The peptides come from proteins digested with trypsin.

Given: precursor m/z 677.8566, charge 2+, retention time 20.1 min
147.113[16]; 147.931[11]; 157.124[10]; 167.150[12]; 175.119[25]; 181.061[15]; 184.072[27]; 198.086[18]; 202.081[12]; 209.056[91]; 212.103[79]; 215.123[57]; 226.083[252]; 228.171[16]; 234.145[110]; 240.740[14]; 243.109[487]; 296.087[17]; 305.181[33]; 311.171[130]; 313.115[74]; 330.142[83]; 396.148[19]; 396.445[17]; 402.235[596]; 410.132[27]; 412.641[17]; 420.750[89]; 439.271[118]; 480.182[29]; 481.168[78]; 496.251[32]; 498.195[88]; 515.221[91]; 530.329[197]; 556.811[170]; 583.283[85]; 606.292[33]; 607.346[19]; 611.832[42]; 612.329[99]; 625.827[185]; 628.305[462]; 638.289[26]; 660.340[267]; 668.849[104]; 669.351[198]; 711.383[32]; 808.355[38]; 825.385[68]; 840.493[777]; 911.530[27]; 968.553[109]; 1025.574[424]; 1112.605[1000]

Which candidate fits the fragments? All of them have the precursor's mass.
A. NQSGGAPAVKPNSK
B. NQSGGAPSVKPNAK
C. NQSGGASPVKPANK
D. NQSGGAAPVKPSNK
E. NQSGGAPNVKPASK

The answer is NQSGGAPNVKPASK, option E.

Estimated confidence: almost certain, 99%
Explained peaks:
- y1, 147.113
- y2, 234.145
- y3, 305.181
- y4, 402.235
- y5, 530.329
- y8, 840.493
- y8^2, 420.750
- y9, 911.530
- y10, 968.553
- y11, 1025.574
- y12, 1112.605
- y12^2, 556.811
- b2, 243.109
- b3, 330.142
- b6, 515.221
- b9, 825.385
- y13-18^2, 611.832
- y13-17^2, 612.329
- b2-17, 226.083
- b3-17, 313.115
- b6-17, 498.195
- b9-17, 808.355
- precursor-18^2, 668.849
- precursor-17^2, 669.351
- internal SGG-18, 184.072
- internal SGG, 202.081
- internal PN, 212.103
- internal VK, 228.171
- internal PNV, 311.171